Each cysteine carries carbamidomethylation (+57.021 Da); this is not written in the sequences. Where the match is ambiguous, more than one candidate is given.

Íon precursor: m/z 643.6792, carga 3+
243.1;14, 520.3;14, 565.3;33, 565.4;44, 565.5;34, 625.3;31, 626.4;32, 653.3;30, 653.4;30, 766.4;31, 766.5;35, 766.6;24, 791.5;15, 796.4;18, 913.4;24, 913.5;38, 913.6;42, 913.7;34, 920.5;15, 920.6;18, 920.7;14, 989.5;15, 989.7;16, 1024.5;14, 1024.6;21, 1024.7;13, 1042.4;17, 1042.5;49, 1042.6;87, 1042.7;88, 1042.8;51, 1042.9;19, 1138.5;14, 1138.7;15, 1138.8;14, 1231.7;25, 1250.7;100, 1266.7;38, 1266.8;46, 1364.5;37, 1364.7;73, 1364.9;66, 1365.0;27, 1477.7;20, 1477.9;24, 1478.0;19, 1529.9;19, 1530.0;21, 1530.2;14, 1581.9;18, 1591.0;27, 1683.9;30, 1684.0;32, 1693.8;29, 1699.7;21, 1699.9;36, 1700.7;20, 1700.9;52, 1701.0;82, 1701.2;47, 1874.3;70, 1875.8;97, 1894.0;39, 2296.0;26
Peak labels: 1364.7 = y13, 1477.9 = y14 +I, 1591.0 = y15 +L, 565.4 = b6, 1684.0 = b17
Call: GAPILIGTTSVESSEQIAR (0.60); alternatively something else (0.40)
Precursor neutral mass: 1928.016 Da

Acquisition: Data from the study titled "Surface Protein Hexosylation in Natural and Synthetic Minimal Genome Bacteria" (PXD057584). The study's record names Mycoplasmoides genitalium G37 and Mycoplasma mycoides subsp. capri str. GM12. Stationary-phase cells grown in SP4 with maltose, PBS-washed, osmotically lysed, membranes pelleted at 36,000 x g; Rapigest, reduction/alkylation, trypsin/Lys-C digest, C18 cleanup; nanoLC C18 on Orbitrap Velos Pro, top-18 CID DDA. Experimental condition: strain: JCVI-Syn3A; material: membrane-enriched cell fraction; genotype: synthetic minimal genome; medium: SP4 medium with 3 mg/mL maltose; time: stationary phase; extract: trypsin/Lys-C digest, C18 cleanup. The protease used was trypsin. What were the spectra measured on? LTQ Orbitrap Velos Pro. Expect fragment mass errors of up to 0.5 m/z.